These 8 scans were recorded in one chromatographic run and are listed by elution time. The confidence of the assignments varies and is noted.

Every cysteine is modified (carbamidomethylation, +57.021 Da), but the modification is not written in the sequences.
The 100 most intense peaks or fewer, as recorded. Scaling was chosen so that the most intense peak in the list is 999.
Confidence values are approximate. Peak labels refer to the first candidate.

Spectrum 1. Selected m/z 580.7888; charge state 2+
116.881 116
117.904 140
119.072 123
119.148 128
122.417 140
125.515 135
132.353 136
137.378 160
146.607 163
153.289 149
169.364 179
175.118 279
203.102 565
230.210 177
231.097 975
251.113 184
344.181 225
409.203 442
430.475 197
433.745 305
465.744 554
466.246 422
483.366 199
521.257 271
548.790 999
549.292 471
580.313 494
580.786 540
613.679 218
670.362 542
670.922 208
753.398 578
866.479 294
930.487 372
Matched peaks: -
Putative peptide: no confident match

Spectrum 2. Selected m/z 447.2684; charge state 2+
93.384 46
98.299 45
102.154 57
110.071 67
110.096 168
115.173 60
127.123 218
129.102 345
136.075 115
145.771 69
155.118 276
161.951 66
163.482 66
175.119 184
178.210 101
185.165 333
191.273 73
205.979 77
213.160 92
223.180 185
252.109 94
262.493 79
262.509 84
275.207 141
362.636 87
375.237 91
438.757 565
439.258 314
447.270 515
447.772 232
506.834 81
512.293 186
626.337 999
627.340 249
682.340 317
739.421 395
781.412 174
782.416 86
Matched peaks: -
Putative peptide: no peptide assigned

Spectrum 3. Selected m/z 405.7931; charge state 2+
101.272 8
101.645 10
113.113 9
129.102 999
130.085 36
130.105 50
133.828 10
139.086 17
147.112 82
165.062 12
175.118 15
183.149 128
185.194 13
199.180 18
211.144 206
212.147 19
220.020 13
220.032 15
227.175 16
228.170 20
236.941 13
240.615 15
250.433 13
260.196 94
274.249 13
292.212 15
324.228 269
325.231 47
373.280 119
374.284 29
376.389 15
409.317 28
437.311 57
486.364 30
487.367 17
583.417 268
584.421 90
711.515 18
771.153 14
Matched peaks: y1-H2O (129.102); y1-NH3 (130.085); y1-H2O 13C (130.105); y1 (147.112); internal IL-CO (199.180); b2-NH3 (211.144); b2-NH3 13C (212.147); internal IL (227.175); b2 (228.170); y2 (260.196); y5(2+) (292.212); b6-NH3(2+) (324.228); y3 (373.280); y3 13C (374.284); internal PILL (437.311); y4 (486.364); y4 13C (487.367); y5 (583.417); y5 13C (584.421); y6 (711.515)
Putative peptide: VKPILLK (high)
Mods: none | Molecular formula: C40H75N9O8 | From protein: Dihydroorotate dehydrogenase (quinone) (pyrD, A5FHT2) | Species: Flavobacterium johnsoniae | Residues whose order the peaks leave open: none

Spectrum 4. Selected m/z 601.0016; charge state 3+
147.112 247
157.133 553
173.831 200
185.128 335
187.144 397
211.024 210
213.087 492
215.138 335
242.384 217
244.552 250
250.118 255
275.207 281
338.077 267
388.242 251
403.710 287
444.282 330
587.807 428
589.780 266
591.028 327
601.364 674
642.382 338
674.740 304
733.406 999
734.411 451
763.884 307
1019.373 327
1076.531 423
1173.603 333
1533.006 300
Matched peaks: y1 (147.112); a2 (157.133); b2 (185.128); y2 (275.207); internal KTLT (444.282); y6 (733.406); y6 13C (734.411); y10 (1173.603)
Putative peptide: ALKTLTPDEVTEEVKK (fairly high)
Mods: none | Molecular formula: C79H137N19O28 | From protein: NADH-quinone oxidoreductase subunit F (nuoF, A5FKK2) | Species: Flavobacterium johnsoniae | Residues whose order the peaks leave open: A1-L2, K3-T6, P7-V10, T11-V14

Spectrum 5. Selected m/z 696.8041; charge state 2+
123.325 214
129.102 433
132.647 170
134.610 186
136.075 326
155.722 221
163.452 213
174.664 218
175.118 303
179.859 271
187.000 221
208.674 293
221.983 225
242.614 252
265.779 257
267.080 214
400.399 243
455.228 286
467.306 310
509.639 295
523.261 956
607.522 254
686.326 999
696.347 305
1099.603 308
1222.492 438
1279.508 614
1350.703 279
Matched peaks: -
Putative peptide: no peptide assigned

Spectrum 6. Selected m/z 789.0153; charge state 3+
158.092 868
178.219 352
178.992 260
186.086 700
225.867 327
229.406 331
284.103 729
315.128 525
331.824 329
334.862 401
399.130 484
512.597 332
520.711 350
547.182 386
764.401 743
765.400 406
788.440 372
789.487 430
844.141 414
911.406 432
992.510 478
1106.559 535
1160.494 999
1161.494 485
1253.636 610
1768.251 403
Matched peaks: -
Putative peptide: unidentified

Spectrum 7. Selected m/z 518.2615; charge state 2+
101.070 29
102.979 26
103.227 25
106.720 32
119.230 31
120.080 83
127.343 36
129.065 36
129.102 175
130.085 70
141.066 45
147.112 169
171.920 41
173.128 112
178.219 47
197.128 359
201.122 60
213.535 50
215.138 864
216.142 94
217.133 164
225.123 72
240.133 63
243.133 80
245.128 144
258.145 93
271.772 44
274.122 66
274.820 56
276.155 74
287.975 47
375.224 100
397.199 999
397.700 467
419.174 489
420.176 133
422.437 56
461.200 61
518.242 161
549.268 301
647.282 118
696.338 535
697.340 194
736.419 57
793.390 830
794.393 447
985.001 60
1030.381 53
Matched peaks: -
Putative peptide: unassigned

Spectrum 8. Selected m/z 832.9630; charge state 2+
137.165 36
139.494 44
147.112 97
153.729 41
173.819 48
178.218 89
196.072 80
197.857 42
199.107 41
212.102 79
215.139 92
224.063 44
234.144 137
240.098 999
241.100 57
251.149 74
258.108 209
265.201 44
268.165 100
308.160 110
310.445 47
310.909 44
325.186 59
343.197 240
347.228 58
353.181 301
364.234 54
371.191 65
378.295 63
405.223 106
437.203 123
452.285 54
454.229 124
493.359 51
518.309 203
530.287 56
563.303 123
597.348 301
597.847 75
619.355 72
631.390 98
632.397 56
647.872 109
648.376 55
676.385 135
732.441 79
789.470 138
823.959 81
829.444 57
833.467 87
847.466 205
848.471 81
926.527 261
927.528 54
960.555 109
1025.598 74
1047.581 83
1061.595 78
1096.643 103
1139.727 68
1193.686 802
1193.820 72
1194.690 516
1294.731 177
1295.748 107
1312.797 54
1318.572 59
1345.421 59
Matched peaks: -
Putative peptide: unassigned

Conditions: Sample source (organism): Flavobacterium johnsoniae UW101. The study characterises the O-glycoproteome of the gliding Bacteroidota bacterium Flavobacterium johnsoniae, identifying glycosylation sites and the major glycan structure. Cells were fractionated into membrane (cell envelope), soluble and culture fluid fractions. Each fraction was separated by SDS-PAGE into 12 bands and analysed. Cells fractionated into membrane, soluble and culture fluid; SDS-PAGE, 12 gel bands excised, in-gel trypsin digestion; label-free LC-MS/MS on Orbitrap Fusion Lumos. The sample: strain: UW101; extract: SDS-PAGE gel bands, trypsin digest. Proteolysis was carried out with trypsin. Measured on Orbitrap Fusion Lumos.